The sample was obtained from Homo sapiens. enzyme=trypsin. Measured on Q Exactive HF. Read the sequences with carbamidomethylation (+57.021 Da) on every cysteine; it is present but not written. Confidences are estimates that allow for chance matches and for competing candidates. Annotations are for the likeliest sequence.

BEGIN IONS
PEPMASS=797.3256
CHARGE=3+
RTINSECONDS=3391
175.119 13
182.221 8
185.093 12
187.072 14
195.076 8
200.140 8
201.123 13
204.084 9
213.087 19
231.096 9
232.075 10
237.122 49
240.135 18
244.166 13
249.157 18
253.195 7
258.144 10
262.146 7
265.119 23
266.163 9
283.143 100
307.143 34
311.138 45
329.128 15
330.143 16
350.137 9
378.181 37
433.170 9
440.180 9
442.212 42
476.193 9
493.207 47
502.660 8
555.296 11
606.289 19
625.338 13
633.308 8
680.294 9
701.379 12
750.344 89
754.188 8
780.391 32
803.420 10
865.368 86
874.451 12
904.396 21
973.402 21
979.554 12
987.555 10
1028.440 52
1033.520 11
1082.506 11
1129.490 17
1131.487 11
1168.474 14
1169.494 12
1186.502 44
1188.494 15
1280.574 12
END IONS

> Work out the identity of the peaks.
mz,ion
307.143,y(2)
378.181,y(3)
493.207,y(4)
606.289,y(5)
750.344,y(7)
865.368,y(8)
1028.440,y(9)
1129.490,y(10)
1186.502,y(11)
311.138,b(2)
440.180,b(3)
973.402,b(7)
680.294,b(5)-NH3
283.143,a(2)
187.072,internal DA
201.123,internal SI
232.075,internal CA
237.122,internal TY-CO
240.135,internal EK-H2O
258.144,internal EK
265.119,internal TY

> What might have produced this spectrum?
FYEKEM[Oxidation]ECAGTYDGSIDACK (confident)